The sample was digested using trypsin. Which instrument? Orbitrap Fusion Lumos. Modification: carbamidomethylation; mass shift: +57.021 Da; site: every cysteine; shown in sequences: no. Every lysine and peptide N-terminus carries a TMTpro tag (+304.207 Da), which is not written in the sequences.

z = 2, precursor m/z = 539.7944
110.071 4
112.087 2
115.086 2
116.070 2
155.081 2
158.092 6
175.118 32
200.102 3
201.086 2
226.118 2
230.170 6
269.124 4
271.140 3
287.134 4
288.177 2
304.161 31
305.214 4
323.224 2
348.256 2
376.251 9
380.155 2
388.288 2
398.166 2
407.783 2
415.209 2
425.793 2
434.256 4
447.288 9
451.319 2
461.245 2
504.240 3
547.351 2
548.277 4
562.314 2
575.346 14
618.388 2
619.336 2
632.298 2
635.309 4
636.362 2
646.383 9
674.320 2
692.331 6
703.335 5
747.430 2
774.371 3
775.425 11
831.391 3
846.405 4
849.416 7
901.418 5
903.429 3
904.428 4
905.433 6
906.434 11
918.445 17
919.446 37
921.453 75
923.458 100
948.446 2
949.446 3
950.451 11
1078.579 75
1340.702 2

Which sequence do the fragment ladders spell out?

Since the precursor at m/z 539.7944 has charge 2+, its neutral mass is 1077.574 Da.

Beginning at water plus a proton (19.018), read the y ions from the C-terminus:
y1 175.118: +156.100 = R
y2 304.161: +129.043 = E
y4 504.240: +200.079 = maybe A + E; order not shown
y5 632.298: +128.058 = Q
y6 703.335: +71.037 = A
What is left from the last y ion to MH+: 375.25 = A with the terminal +304.21

Stepping through the b ions from the N-terminus, beginning from a proton (1.007):
b1 376.251: +375.244 = A with the terminal +304.21
b2 447.288: +71.037 = A
b3 575.346: +128.058 = Q
b4 646.383: +71.037 = A
b5 775.425: +129.042 = E
What remains between the final b ion and the whole peptide (MH+, less water)? 285.15 = maybe E + R, or V + W; order not shown

Assigned peptide AAQAEER, theoretical mass 1077.574 Da.

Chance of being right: 0.99
What each peak is: {"175.118": "y1", "304.161": "y2", "504.240": "y4", "632.298": "y5", "703.335": "y6", "376.251": "b1", "447.288": "b2", "575.346": "b3", "646.383": "b4", "775.425": "b5", "158.092": "y1-NH3", "287.134": "y2-NH3", "348.256": "a1", "547.351": "a3", "618.388": "a4", "747.430": "a5", "1078.579": "parent", "271.140": "AQA internal", "112.087": "immonium R-NH3", "305.214": "cleaved tag"}